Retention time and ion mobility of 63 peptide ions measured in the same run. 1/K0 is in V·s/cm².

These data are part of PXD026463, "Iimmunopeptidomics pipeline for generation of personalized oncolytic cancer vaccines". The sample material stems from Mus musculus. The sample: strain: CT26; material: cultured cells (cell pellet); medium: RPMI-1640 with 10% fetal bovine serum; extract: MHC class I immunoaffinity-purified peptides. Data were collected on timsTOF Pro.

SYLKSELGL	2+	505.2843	20.0	0.882
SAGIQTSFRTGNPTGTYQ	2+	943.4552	16.5	1.141
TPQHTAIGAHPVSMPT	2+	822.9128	13.9	1.095
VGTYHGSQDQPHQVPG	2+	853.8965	11.9	1.082
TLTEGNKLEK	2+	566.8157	8.7	0.953
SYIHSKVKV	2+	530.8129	8.6	0.899
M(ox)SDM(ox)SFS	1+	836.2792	10.5	1.182
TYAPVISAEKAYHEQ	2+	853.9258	15.4	1.193
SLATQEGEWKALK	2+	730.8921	15.4	1.081
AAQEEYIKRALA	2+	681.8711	14.8	1.036
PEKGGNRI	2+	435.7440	1.9	0.782
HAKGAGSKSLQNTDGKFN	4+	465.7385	3.3	0.826
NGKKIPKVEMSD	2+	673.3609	9.8	0.985
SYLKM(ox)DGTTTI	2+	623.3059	15.3	0.954
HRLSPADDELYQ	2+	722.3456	14.1	1.021
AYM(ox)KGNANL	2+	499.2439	8.5	0.846
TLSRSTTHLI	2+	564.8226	12.3	0.935
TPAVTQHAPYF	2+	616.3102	17.5	0.917
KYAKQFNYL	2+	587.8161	14.0	0.979
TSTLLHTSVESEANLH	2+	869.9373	16.0	1.134
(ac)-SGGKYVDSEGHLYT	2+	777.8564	16.0	1.061
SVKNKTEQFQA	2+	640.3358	3.7	0.957
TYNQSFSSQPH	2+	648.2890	11.2	0.957
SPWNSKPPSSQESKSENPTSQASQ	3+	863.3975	11.9	0.933
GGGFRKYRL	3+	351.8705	9.4	0.694
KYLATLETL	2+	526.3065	20.8	0.869
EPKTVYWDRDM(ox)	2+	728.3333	13.4	1.031
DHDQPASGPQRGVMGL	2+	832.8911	16.0	1.066
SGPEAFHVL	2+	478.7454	19.8	0.816
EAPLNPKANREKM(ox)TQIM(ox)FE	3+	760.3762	13.9	0.977
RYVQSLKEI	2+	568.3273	12.9	0.925
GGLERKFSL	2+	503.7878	14.8	0.889
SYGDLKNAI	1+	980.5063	16.5	0.791
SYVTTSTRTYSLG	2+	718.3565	15.9	1.029
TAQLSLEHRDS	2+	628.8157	10.6	0.971
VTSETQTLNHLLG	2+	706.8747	20.5	0.995
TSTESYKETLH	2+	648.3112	9.9	0.985
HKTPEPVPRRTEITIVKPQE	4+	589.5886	12.4	0.977
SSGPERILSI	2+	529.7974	20.0	0.859
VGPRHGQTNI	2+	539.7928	3.3	0.872
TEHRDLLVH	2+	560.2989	9.2	0.916
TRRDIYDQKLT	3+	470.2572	10.6	0.808
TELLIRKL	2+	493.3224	16.3	0.881
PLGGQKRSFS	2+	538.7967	9.8	0.898
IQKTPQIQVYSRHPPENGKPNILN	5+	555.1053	14.9	0.910
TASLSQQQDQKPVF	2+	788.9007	15.7	1.057
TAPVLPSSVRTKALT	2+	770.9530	15.8	1.144
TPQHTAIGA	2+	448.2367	8.7	0.801
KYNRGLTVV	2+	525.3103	11.4	0.894
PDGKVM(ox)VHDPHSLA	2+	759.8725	13.3	1.049
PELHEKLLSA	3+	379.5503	16.8	0.752
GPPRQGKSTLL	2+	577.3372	12.3	0.944
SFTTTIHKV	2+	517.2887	11.8	0.898
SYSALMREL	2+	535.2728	20.8	0.886
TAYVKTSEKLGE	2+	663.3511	11.2	0.994
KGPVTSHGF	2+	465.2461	8.3	0.835
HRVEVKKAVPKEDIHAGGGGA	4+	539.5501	9.4	0.848
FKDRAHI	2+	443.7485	10.7	0.829
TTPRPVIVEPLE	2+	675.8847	20.3	0.981
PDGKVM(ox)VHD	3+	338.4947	11.2	0.716
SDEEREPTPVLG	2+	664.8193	15.8	0.949
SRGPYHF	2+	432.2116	11.3	0.787
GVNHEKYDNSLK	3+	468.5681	3.3	0.807